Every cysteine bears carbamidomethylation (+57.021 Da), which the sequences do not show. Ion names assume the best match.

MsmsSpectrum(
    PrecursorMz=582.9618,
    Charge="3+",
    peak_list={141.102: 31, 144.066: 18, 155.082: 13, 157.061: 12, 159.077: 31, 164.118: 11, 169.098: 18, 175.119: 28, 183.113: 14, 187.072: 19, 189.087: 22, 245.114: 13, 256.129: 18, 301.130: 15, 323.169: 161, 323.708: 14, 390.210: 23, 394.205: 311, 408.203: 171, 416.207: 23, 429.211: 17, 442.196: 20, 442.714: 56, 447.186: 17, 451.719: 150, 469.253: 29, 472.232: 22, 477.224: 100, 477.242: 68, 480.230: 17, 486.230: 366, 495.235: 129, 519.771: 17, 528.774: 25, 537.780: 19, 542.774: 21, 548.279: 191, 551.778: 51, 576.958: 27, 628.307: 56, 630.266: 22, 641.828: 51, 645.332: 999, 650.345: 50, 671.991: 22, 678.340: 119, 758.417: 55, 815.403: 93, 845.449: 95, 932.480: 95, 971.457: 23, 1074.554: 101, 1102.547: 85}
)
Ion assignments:
y4	390.210
y5	477.242
y6	548.279
y7	645.332
y7(2+)	323.169
y8	758.417
y9	845.449
y10	932.480
b3	416.207
b5	678.340
b6	815.403
b6(2+)	408.203
b7(2+)	451.719
b8(2+)	495.235
b9	1102.547
b9(2+)	551.778
y2-H2O	159.077
y7-NH3	628.307
b7-H2O(2+)	442.714
b8-H2O	971.457
b8-H2O(2+)	486.230
b9-H2O(2+)	542.774
a5	650.345
a9	1074.554
p-H2O(3+)	576.958
internal PA-CO	141.102
internal PA	169.098
internal PAS	256.129
internal YH	301.130
internal PASGR	469.253
Top hit: VCRVYHSSLPASGRSA
Probability: 0.99
Modified residues: only the fixed ones; Calculated monoisotopic mass: 1745.8631 Da; Precursor error: +0.2 ppm; Cleavages seen: 9 of 15; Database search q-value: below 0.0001; Neutral mass: 1745.864 Da

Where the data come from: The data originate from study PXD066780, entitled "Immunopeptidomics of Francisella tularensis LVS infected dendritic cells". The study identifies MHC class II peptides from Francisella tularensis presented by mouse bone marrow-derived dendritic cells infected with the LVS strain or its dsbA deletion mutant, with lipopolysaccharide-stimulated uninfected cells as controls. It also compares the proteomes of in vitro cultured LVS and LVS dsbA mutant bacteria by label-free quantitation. Undigested sample; no protease applied. What were the spectra measured on? Q Exactive.